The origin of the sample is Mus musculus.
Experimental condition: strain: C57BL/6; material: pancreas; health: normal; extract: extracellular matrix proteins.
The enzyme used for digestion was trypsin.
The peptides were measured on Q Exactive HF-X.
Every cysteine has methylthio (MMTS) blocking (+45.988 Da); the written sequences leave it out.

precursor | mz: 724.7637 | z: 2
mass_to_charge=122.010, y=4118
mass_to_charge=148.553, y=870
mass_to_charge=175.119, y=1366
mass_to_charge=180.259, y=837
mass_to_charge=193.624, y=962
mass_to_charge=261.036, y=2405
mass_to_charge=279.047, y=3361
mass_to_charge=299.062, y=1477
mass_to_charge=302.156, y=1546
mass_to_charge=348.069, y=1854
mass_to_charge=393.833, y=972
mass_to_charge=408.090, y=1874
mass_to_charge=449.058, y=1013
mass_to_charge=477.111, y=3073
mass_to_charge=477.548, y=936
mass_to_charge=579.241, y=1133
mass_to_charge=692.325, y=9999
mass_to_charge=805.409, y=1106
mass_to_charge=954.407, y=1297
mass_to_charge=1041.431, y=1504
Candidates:
  [Acetyl]-SCESCLPALSCR (almost certain)
Mass error: +2.2 ppm; Explained intensity: 62%; Backbone bonds with an ion: 6 of 11; Protein: Keratin, type I cuticular Ha4 (Krt34, Q9D646); Residues: 2-13; Precursor neutral mass: 1447.513 Da; Order not shown by the fragments: S1-C2, P7-C11
Identified fragments:
mass_to_charge=122.010, y=4118, ann=unknown
mass_to_charge=148.553, y=870, ann=unknown
mass_to_charge=175.119, y=1366, ann=y1
mass_to_charge=180.259, y=837, ann=unknown
mass_to_charge=193.624, y=962, ann=unknown
mass_to_charge=261.036, y=2405, ann=b2-H2O
mass_to_charge=279.047, y=3361, ann=b2
mass_to_charge=299.062, y=1477, ann=unknown
mass_to_charge=302.156, y=1546, ann=unknown
mass_to_charge=348.069, y=1854, ann=unknown
mass_to_charge=393.833, y=972, ann=unknown
mass_to_charge=408.090, y=1874, ann=b3
mass_to_charge=449.058, y=1013, ann=unknown
mass_to_charge=477.111, y=3073, ann=b4-H2O
mass_to_charge=477.548, y=936, ann=unknown
mass_to_charge=579.241, y=1133, ann=unknown
mass_to_charge=692.325, y=9999, ann=y6
mass_to_charge=805.409, y=1106, ann=y7
mass_to_charge=954.407, y=1297, ann=y8
mass_to_charge=1041.431, y=1504, ann=y9